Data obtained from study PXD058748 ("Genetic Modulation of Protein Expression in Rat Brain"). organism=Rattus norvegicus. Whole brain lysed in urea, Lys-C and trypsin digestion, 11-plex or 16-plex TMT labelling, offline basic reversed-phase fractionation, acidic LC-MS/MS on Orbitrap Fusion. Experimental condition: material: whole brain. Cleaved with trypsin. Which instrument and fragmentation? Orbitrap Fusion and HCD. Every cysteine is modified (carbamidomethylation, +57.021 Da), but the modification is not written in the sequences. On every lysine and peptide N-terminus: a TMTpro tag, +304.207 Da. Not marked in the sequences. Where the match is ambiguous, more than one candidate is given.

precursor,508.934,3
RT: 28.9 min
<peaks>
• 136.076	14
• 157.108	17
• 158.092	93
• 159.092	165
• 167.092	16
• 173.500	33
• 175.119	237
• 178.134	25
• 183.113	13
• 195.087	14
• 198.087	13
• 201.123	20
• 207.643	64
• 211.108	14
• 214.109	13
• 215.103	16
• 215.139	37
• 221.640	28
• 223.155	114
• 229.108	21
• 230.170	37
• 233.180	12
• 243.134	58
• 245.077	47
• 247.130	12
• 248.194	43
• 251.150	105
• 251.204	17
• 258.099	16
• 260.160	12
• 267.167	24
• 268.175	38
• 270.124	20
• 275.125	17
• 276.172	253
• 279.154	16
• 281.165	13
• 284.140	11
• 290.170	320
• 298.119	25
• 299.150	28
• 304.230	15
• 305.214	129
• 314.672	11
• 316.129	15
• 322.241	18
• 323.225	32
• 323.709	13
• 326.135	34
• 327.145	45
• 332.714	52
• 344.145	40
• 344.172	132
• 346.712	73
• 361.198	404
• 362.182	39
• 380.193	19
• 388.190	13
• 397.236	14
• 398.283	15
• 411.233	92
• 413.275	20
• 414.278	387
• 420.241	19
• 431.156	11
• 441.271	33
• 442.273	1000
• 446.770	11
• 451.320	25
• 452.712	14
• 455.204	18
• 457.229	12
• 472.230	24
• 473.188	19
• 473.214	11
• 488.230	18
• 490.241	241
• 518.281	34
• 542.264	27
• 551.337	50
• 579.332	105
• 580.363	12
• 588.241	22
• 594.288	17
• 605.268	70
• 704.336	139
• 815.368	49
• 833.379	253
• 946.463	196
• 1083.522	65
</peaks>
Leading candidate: HHLEVDEWR, probability 99%
Formula: C62[13C]7H102N18[15N]2O19
Calculated monoisotopic mass: 1523.7806 Da
Cleavages seen: 8 of 8
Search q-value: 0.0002
From protein: RUS family member 1 (Rusf1, Q499P8)
Position in protein: 446-454
Observed mass: 1523.780 Da
Order taken from the database: none
Marked peaks: 157.108: y1-18; 158.092: y1-17; 159.092: W immonium; 175.119: y1; 215.103: internal VD; 215.139: internal LE-28; 221.640: b1^2; 223.155: internal HL-28; 243.134: internal LE; 245.077: internal DE; 251.150: internal HL; 281.165: b2-18^2; 290.170: b2^2; 298.119: internal EW-18; 305.214: tag ion; 316.129: internal EW; 326.135: internal EVD-18; 344.145: internal EVD; 344.172: y2-17; 346.712: b3^2; 361.198: y2; 362.182: internal HLE-18; 380.193: internal HLE; 411.233: b4^2; 414.278: a1; 431.156: internal DEW; 442.273: b1; 457.229: internal LEVD; 472.230: y3-18; 473.188: internal EVDE; 473.214: y3-17; 490.241: y3; 518.281: b6^2; 542.264: y8^2; 551.337: a2; 579.332: b2; 588.241: y4-17; 605.268: y4; 704.336: y5; 815.368: y6-18; 833.379: y6; 946.463: y7; 1083.522: y8